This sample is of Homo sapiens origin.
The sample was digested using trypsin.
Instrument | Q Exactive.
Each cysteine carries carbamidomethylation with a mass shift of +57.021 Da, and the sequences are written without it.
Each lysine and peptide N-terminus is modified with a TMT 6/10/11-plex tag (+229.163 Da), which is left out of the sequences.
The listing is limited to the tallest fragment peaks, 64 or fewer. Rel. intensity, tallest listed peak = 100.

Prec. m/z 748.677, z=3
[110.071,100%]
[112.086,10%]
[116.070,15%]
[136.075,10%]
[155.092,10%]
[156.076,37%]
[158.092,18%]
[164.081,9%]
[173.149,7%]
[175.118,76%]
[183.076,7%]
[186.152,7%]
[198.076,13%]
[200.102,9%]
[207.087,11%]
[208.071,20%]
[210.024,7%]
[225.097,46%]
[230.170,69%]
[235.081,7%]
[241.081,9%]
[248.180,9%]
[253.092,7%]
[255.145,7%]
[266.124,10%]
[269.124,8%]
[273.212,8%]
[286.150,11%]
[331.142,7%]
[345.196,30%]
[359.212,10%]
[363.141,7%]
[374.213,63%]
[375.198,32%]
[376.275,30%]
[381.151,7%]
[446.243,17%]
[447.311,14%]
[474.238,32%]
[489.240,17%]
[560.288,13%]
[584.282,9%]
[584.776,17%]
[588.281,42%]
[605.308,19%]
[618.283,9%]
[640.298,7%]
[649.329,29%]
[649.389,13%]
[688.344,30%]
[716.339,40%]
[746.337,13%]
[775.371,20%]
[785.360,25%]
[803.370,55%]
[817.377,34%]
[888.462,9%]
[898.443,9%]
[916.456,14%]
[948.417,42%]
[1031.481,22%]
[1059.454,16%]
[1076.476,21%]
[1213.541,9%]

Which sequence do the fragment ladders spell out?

For precursor m/z 748.677 and charge 3+: neutral mass 2243.009 Da.

We read the y series from the C-terminus, starting from water plus a proton (19.018):
y1 175.118: +156.100 = R
y3 374.213: +199.095 = a gap consistent with A + Q
y4 489.240: +115.027 = D
y5 618.283: +129.043 = E
y6 746.337: +128.054 = Q
y7 817.377: +71.040 = A
y8 948.417: +131.040 = M
y9 1076.476: +128.059 = Q
y10 1213.541: +137.065 = H
Beyond the last y ion, up to the whole peptide (MH+): 1030.48 = unidentified residues

Beginning at a proton (1.007), read the b ions from the N-terminus:
b1 345.196: +344.189 = D with the terminal +229.16
b2 474.238: +129.042 = E
b3 588.281: +114.043 = N
b4 716.339: +128.058 = Q
b5 803.370: +87.031 = S
b6 916.456: +113.086 = L/I
b7 1031.481: +115.025 = a gap consistent with D

Result: DENQSL[115.025 Da]HQMAQED[199.095 Da]R, incomplete where a mass is shown. Mass does not tell L from I, so L stands for either.

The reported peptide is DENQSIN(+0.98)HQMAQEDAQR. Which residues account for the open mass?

115.025 Da is N(+0.98), whose residues add up to 115.027.
199.095 Da is AQ, whose residues add up to 199.096.
Total: 2243.008 Da calculated, 2243.009 Da from the precursor.

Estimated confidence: very strong, 99%
Peak annotations: 110.071 (imm H); 112.086 (imm R-NH3); 158.092 (y1-NH3); 175.118 (y1); 200.102 (internal AQ); 225.097 (internal N(+0.98)H-CO); 230.170 (intact tag); 253.092 (internal N(+0.98)H); 266.124 (internal HQ); 286.150 (y2-NH3); 331.142 (internal QMA); 345.196 (b1); 374.213 (y3); 381.151 (internal N(+0.98)HQ); 446.243 (a2); 474.238 (b2); 489.240 (y4); 560.288 (a3); 584.776 (b8++); 588.281 (b3); 618.283 (y5); 688.344 (a4); 716.339 (b4); 746.337 (y6); 775.371 (a5); 785.360 (b5-H2O); 803.370 (b5); 817.377 (y7); 888.462 (a6); 898.443 (b6-H2O); 916.456 (b6); 948.417 (y8); 1031.481 (b7); 1059.454 (y9-NH3); 1076.476 (y9); 1213.541 (y10)